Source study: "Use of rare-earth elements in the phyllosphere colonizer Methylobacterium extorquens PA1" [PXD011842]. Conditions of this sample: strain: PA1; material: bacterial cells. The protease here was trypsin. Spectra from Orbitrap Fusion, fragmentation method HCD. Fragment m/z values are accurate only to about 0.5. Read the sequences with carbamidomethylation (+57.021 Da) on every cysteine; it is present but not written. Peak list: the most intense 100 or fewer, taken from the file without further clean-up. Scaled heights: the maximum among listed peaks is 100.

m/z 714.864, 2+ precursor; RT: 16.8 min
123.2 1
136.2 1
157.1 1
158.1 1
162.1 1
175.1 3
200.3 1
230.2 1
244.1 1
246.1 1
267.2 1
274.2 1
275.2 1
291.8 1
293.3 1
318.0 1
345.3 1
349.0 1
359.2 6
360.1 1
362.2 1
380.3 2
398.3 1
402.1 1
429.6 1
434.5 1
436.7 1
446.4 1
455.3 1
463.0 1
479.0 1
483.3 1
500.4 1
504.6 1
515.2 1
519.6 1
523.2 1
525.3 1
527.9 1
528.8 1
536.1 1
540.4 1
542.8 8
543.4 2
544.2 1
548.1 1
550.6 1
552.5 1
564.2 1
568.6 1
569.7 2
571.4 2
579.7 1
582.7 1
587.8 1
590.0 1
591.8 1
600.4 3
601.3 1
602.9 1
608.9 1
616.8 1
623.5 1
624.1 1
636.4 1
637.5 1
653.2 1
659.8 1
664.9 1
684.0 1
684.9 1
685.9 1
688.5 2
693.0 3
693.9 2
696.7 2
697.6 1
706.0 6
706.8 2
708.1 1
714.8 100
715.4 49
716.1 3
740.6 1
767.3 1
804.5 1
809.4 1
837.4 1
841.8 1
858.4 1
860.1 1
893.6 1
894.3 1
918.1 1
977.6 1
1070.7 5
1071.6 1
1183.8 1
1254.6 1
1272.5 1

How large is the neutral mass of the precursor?
1427.713 Da [(m/z − 1.00728) × 2].

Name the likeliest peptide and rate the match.
TQDATQGRPDIAR - firm

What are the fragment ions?
542.8 y10++ | 706.0 prec-H2O++ | 359.2 y3 | 1070.7 b10 | 600.4 y11++ | 175.1 y1 | 571.4 y5 | 360.1 y3 isotope | 1071.6 b10 isotope | 230.2 b2 | 157.1 y1-H2O | 398.3 b4-H2O | 345.3 b3 | 1254.6 b12 | 1183.8 b11 | 858.4 b8 | 246.1 y2 | 500.4 b5-NH3

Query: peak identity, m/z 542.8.
m/z 542.8, ion y10++, the last 10 residues (ATQGRPDIAR), charge 2+.